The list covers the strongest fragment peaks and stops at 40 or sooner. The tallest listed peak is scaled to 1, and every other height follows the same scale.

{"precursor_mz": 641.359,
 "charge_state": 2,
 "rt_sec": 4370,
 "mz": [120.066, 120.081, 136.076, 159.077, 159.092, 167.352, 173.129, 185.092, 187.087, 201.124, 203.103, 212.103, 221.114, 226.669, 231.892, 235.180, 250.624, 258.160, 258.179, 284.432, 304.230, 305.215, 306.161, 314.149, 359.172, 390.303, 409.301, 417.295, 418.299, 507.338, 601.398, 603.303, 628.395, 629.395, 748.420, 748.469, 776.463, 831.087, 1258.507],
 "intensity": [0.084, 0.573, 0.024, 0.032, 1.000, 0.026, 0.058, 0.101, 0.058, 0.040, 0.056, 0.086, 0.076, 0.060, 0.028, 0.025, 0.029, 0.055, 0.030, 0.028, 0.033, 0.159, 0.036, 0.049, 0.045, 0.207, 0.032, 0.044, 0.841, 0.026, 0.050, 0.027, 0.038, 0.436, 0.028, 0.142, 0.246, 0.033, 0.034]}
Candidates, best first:
#1 (+304.21)-IPNFWVTT (95%)
Modifications: a TMTpro tag on the N-terminus
Calculated monoisotopic mass: 1280.7090 Da
Matched intensity: 82%
Cleavages seen: 5 of 7
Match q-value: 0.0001
Protein's organism: Homo sapiens
Neutral mass: 1280.703 Da
Specificity: one end was not made by the enzyme
Peak identities: 120.066 y1+; 120.081 Imm-F; 159.092 Imm-W; 173.129 internal VT-CO; 201.124 internal VT; 203.103 y2-H2O+; 212.103 internal PN; 221.114 y2+; 305.215 intact tag; 359.172 internal PNF; 390.303 a1+; 418.299 b1+; 601.398 a3+; 629.395 b3+; 748.469 a4+; 776.463 b4+

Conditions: The sample is from Homo sapiens. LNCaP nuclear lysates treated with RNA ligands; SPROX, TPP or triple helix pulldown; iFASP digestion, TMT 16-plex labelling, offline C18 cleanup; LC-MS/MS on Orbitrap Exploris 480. Experimental condition: strain: LNCaP; material: nuclear lysate. The digesting enzyme was trypsin. Spectra were acquired by HCD fragmentation; the instrument was Orbitrap Exploris 480.